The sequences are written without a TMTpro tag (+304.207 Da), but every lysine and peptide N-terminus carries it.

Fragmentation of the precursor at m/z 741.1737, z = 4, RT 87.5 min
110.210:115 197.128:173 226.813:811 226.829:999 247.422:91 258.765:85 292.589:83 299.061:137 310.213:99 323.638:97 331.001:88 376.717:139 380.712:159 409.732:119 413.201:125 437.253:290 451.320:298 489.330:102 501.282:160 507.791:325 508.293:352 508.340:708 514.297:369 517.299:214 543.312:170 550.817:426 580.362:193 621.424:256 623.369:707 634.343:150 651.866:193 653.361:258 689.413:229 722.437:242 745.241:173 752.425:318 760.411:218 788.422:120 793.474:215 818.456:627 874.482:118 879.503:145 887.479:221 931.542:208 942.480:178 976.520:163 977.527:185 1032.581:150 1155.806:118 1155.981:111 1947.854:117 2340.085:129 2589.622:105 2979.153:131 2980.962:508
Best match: AIEAEITAQASQGATPVLLAVDGK (90%)
Mods: only the fixed ones
Chemical formula: C118[13C]14H223N29[15N]4O42
Calculated mass: 2960.6679 Da
Explained intensity: 27%
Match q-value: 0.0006
Observed mass: 2960.666 Da
Residues the ladder does not order: A1-I2, E3-A4, A8-L19
Assignments: int(PVL) = 310.213, y1+ = 451.320, b2+ = 489.330, y2+ = 508.340, y3+ = 623.369, b4+ = 689.413, y4+ = 722.437, y5+ = 793.474, b5+ = 818.456, b6+ = 931.542, b7+ = 1032.581

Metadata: Protease: trypsin. Spectra from Orbitrap Fusion Lumos.